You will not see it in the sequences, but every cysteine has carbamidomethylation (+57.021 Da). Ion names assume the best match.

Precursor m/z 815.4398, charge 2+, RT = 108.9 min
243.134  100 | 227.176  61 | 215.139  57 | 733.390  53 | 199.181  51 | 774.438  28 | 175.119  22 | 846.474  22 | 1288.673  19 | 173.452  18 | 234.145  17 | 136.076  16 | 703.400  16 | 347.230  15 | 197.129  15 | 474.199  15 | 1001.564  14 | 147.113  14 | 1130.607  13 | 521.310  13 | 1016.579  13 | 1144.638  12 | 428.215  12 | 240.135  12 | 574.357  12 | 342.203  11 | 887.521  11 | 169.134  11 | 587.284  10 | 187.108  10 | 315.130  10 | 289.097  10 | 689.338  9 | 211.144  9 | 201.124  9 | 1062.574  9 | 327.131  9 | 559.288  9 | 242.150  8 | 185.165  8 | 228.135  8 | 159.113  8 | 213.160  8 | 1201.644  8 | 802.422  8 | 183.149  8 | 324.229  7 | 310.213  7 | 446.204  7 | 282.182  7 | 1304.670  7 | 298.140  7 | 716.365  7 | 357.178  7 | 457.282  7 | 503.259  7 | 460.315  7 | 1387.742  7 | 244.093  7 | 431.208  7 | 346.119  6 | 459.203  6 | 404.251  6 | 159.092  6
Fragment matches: y1+ 147.113 | y2+ 234.145 | y3+ 347.230 | y4+ 460.315 | y5+ 574.357 | y6+ 703.400 | y7+ 774.438 | y8+ 887.521 | y9+ 1001.564 | y10+ 1130.607 | y11+ 1201.644 | y12+ 1288.673 | y13+ 1387.742 | b2+ 243.134 | b3+ 342.203 | a2+ 215.139 | internal AEN 315.130 | internal ENL 357.178 | internal AENL 428.215
Hits:
1. IEVSAENLAENLLSK - 99%
Mods: none | Formula: C70H120N18O26 | Cleavages seen: 13 of 14 | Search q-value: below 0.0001 | Neutral mass: 1628.865 Da

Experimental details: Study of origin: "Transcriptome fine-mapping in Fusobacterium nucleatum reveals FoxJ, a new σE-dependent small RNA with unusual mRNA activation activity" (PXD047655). Taxon: Fusobacterium nucleatum subsp. nucleatum ATCC 23726. The sample: strain: ATCC 23726; material: cells; genome: NZ_CP028109.1. For digestion, trypsin was used. MS2 spectra: HCD, acquired on Orbitrap Fusion.